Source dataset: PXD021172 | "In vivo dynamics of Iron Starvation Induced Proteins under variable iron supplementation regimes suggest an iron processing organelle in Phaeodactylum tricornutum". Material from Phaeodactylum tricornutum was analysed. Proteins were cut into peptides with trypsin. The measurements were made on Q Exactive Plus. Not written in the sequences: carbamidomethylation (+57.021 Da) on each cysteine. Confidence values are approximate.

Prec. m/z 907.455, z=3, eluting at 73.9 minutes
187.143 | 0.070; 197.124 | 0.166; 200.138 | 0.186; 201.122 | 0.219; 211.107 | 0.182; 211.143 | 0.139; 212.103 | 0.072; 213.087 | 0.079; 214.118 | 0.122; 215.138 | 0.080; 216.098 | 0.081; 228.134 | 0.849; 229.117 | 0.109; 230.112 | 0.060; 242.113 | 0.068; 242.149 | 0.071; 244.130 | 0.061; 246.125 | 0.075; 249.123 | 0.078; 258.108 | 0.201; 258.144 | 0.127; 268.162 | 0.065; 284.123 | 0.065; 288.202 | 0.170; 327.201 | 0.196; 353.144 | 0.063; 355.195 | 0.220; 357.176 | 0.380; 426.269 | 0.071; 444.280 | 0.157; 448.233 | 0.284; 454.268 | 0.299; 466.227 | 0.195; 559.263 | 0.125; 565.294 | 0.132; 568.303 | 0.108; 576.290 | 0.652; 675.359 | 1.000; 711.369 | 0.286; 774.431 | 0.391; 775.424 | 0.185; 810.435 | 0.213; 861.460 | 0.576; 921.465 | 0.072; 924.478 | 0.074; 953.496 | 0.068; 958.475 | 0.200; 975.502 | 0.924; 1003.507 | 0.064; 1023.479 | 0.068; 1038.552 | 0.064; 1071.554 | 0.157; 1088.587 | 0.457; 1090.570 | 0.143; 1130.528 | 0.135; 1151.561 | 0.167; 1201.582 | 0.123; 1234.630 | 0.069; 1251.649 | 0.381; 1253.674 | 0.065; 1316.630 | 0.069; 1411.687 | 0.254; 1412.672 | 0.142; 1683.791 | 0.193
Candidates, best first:
- VQEPSGLVNLGNTCYLNSVVQCLR, 99%
Modifications: only the fixed ones | Chemical formula: C115H190N34O38S2 | Calculated monoisotopic mass: 2719.3422 Da | Cleavages seen: 16 of 23 | Source protein: ubiquitinyl hydrolase 1 (PTTT1_LOCUS21965, A0A8J9S6J5) | Residues: 113-136 | Protein's organism: Phaeodactylum tricornutum | Measured neutral mass: 2719.343 Da | Stretches of unproven order: V1-Q2, P4-L7, G11-T13, L23-R24
Fragment assignments:
187.143 | 0.070 ?; 197.124 | 0.166 ?; 200.138 | 0.186 a2; 201.122 | 0.219 ?; 211.107 | 0.182 b2-NH3; 211.143 | 0.139 ?; 212.103 | 0.072 ?; 213.087 | 0.079 ?; 214.118 | 0.122 internal-VN; 215.138 | 0.080 ?; 216.098 | 0.081 internal-NT; 228.134 | 0.849 b2; 229.117 | 0.109 ?; 230.112 | 0.060 internal-QE-CO; 242.113 | 0.068 internal-PSG; 242.149 | 0.071 ?; 244.130 | 0.061 ?; 246.125 | 0.075 ?; 249.123 | 0.078 ?; 258.108 | 0.201 internal-QE; 258.144 | 0.127 internal-SGL; 268.162 | 0.065 ?; 284.123 | 0.065 ?; 288.202 | 0.170 y2; 327.201 | 0.196 internal-LVN; 353.144 | 0.063 ?; 355.195 | 0.220 internal-PSGL; 357.176 | 0.380 b3; 426.269 | 0.071 ?; 444.280 | 0.157 ?; 448.233 | 0.284 y3; 454.268 | 0.299 internal-PSGLV; 466.227 | 0.195 ?; 559.263 | 0.125 y4-NH3; 565.294 | 0.132 ?; 568.303 | 0.108 ?; 576.290 | 0.652 y4; 675.359 | 1.000 y5; 711.369 | 0.286 b7; 774.431 | 0.391 y6; 775.424 | 0.185 ?; 810.435 | 0.213 b8; 861.460 | 0.576 y7; 921.465 | 0.072 ?; 924.478 | 0.074 b9; 953.496 | 0.068 ?; 958.475 | 0.200 y8-NH3; 975.502 | 0.924 y8; 1003.507 | 0.064 ?; 1023.479 | 0.068 ?; 1038.552 | 0.064 ?; 1071.554 | 0.157 y9-NH3; 1088.587 | 0.457 y9; 1090.570 | 0.143 ?; 1130.528 | 0.135 ?; 1151.561 | 0.167 ?; 1201.582 | 0.123 ?; 1234.630 | 0.069 y10-NH3; 1251.649 | 0.381 y10; 1253.674 | 0.065 ?; 1316.630 | 0.069 ?; 1411.687 | 0.254 y11; 1412.672 | 0.142 ?; 1683.791 | 0.193 y14